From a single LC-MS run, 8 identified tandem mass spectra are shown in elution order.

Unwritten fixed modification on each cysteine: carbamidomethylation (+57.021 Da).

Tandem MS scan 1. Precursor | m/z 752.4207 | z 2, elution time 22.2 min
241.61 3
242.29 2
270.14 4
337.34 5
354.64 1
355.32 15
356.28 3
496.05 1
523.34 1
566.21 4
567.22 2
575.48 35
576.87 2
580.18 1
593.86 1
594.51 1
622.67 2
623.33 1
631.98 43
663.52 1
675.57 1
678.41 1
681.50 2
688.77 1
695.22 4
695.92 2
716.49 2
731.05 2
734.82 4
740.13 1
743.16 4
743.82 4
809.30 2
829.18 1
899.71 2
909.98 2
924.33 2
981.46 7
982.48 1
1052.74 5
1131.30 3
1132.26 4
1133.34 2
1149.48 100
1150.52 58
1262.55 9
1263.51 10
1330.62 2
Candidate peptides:
1. LKIPAGTQTGTNFR	0.99
Intensity explained: 80%
From protein: Chaperone protein DnaJ (dnaJ, A0A2T5ILN7)
Residues: 300-313
Precursor neutral mass: 1502.827 Da
Peak labels: y6 (695.22) | y8 (924.33) | y9 (981.46) | y11 (1149.48) | y11++ (575.48) | y12 (1262.55) | y12++ (631.98) | y13++ (695.92) | b3 (355.32) | y11-H2O (1131.30) | y11-H2O++ (566.21) | b3-H2O (337.34) | b3 13C (356.28) | y9 13C (982.48) | y11 13C (1150.52)

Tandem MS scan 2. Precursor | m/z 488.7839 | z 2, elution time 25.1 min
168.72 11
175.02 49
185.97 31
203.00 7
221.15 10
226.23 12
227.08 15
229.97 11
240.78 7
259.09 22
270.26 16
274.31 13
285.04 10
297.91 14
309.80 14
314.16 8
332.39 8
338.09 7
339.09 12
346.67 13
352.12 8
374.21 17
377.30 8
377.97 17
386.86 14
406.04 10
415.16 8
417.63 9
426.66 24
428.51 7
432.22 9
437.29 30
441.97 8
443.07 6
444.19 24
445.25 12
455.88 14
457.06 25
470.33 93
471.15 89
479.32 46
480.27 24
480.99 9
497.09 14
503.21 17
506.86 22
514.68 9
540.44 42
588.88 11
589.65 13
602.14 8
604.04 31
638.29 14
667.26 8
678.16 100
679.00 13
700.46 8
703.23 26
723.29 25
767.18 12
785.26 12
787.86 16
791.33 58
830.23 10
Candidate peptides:
1. GQIQIYVR	0.90
Intensity explained: 32%
From protein: Lysine--tRNA ligase (lysS, A0A2T5IPC8)
Residues: 90-97
Precursor neutral mass: 975.553 Da
Peak labels: y1 (175.02) | y3 (437.29) | y5 (678.16) | y6 (791.33) | b2 (185.97) | b5 (540.44) | b6 (703.23) | b7-NH3 (785.26) | precursor-H2O++ (479.32) | y5 13C (679.00)

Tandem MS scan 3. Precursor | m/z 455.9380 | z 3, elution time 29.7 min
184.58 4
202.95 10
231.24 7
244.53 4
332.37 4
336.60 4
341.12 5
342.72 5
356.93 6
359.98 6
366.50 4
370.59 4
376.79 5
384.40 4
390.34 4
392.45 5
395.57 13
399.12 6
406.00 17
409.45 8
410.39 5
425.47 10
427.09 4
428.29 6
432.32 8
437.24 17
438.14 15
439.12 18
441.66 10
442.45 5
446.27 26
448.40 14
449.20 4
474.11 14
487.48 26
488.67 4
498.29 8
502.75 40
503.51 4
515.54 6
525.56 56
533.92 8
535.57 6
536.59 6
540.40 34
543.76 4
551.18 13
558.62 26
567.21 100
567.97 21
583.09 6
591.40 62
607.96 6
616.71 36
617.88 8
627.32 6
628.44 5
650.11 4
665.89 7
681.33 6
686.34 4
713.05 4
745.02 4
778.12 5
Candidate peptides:
1. ALDALVPIGRGQR	0.95
Intensity explained: 11%
From protein: ATP synthase subunit alpha (atpA, A0A2T5IN56)
Residues: 152-164
Precursor neutral mass: 1364.792 Da
Peak labels: y6 (686.34) | y8++ (441.66) | y10++ (533.92) | y11++ (591.40) | y9++ or y4-H2O (498.29)

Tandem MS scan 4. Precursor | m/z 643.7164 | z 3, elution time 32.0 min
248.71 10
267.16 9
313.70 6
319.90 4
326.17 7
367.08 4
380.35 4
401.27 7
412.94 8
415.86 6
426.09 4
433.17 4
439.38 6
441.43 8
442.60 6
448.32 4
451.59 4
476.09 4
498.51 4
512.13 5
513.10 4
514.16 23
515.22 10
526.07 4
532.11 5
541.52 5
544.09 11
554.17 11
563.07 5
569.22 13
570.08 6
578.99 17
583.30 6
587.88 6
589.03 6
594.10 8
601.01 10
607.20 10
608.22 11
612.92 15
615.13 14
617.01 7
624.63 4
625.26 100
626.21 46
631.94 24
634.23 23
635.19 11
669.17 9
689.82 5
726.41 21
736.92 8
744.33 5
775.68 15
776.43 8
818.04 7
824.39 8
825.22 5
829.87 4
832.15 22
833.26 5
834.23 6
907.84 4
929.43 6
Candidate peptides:
1. EHLVAIKGPLTTPIGGGIR	0.90
Intensity explained: 32%
From protein: Isocitrate dehydrogenase [NADP] (C8U37_101225, A0A2T5IRE4)
Residues: 85-103
Precursor neutral mass: 1928.127 Da
Peak labels: y7 (669.17) | y11++ (541.52) | y13++ (634.23) | y15++ (726.41) | y16++ (775.68) | y17++ (832.15) | y18+++ (601.01) | b2 (267.16) | y13-H2O++ or y13-NH3++ (625.26)

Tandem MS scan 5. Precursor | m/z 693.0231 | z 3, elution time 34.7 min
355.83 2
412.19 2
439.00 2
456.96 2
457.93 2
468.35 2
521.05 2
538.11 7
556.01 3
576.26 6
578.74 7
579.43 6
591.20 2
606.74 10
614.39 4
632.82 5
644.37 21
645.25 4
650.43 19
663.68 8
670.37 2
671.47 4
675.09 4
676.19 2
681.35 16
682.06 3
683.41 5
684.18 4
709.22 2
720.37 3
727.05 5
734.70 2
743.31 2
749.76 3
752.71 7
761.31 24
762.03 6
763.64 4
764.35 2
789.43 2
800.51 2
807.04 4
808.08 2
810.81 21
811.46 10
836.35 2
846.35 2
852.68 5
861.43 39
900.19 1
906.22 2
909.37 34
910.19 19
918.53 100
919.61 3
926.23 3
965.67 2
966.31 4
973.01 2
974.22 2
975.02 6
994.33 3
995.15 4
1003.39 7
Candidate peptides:
1. AGINTVQELTDKSEAEMIK	0.99
Intensity explained: 55%
From protein: DNA-directed RNA polymerase subunit alpha (rpoA, A0A2T5IP77)
Residues: 269-287
Precursor neutral mass: 2076.047 Da
Peak labels: y5 (591.20) | y6 (720.37) | y10++ (576.26) | y11++ (632.82) | y13++ (761.31) | y14++ (810.81) | y15++ (861.43) | y16++ (918.53) | y17++ (975.02) | y17+++ (650.43) | b17++ (909.37) | y18-H2O+++ or y18-NH3+++ (663.68)

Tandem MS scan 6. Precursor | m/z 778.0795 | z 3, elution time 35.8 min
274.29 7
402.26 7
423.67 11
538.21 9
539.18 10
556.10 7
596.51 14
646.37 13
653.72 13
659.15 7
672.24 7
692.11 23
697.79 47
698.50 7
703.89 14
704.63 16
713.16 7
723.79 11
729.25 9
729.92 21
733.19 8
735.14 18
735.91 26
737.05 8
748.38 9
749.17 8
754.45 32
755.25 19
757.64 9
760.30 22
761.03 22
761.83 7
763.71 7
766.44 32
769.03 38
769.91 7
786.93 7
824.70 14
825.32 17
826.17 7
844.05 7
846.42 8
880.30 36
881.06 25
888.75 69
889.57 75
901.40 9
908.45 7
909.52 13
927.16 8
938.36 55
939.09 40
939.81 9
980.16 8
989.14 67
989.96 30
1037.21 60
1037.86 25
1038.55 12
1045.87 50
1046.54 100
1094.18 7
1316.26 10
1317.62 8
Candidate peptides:
1. AGINTVQELTDKSEAEMIKVR	0.99
Intensity explained: 41%
From protein: DNA-directed RNA polymerase subunit alpha (rpoA, A0A2T5IP77)
Residues: 269-289
Precursor neutral mass: 2331.217 Da
Peak labels: y2 (274.29) | y3 (402.26) | y5 (646.37) | y7 (846.42) | y7++ (423.67) | y12++ (703.89) | y13++ (760.30) | y14++ (825.32) | y15++ (888.75) | y16++ (938.36) | y17++ (989.14) | y18++ (1045.87) | y18+++ (697.79) | y20+++ (754.45) | b6 (556.10) | b16++ (844.05) | y17-H2O++ (980.16) | y18-H2O++ (1037.21) | b6-H2O (538.21) | b6-NH3 (539.18) | b9-H2O (908.45) | b17++ or b9-NH3 (909.52)

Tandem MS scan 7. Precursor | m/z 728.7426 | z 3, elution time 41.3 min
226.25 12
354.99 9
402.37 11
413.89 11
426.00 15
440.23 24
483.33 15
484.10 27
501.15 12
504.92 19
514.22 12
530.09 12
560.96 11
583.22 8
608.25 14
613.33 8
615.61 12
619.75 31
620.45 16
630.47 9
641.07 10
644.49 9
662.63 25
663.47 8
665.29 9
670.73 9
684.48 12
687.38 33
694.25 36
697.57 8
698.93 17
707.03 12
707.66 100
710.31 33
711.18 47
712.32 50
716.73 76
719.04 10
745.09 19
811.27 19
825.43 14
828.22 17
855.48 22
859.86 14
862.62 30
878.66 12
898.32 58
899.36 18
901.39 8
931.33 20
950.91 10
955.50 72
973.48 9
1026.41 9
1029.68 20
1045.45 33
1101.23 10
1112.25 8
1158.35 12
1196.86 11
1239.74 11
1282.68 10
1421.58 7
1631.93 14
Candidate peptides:
1. QIALGGTAVGTGLNADPIFIQK	0.90
Intensity explained: 34%
From protein: Fumarate hydratase class II (fumC, A0A2T5I976)
Residues: 217-238
Precursor neutral mass: 2183.206 Da
Peak labels: y8 (931.33) | y9 (1045.45) | y10 (1158.35) | y11++ (608.25) | y13++ (687.38) | b4 (426.00) | b7 (641.07) | b8 (712.32) | b9 (811.27) | b12 (1026.41) | b15++ (662.63) | b18++ (825.43) | b20++ (955.50) | b8-H2O (694.25) | b16-H2O (1421.58) | b16-H2O++ (711.18) | a7 (613.33) | b12++ or y9-H2O++ (514.22)

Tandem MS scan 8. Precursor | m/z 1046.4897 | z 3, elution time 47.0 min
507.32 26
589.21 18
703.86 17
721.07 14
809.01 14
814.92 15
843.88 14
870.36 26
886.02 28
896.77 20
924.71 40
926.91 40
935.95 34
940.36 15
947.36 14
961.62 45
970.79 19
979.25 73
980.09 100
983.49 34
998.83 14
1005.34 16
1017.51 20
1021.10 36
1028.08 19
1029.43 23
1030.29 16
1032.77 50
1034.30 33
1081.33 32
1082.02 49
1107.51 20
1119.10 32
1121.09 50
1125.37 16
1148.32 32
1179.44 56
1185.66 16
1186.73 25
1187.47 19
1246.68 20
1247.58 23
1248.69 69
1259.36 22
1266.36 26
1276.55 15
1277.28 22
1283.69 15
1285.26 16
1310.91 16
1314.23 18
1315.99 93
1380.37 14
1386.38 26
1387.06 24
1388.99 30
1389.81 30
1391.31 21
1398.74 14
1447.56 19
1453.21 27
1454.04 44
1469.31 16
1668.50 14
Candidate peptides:
1. AMAAGGHAVMLGSMLAGTDESPGEFEIFQGR	0.90
Intensity explained: 35%
From protein: Inosine-5'-monophosphate dehydrogenase (guaB, A0A2T5IIF9)
Residues: 355-385
Precursor neutral mass: 3136.447 Da
Peak labels: y4 (507.32) | y10 (1179.44) | y11 (1266.36) | y16++ (870.36) | y17++ (926.91) | y21++ (1121.09) | y22++ (1186.73) | y29+++ (979.25) | b15 (1398.74) | b21++ (980.09) | b26++ (1259.36) | b27++ (1315.99) | b28++ (1389.81) | b29++ (1454.04)

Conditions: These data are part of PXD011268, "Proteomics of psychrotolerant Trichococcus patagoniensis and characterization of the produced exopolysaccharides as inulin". Sample species: Trichococcus patagoniensis. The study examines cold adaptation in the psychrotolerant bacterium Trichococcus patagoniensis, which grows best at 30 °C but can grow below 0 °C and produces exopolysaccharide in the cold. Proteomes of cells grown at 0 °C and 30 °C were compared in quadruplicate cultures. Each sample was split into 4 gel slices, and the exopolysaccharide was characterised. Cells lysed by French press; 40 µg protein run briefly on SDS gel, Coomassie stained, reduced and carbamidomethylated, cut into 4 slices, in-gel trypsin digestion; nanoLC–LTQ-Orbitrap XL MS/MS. Conditions of this sample: strain: DSM 18806T; material: cells; treatment: growth at 30 °C; extract: French press lysate, in-gel tryptic digest; fraction: gel slice b. Enzymatic digestion was performed using trypsin. Method used for fragmentation: CID. The fragment scans are low resolution (about ±0.5 m/z).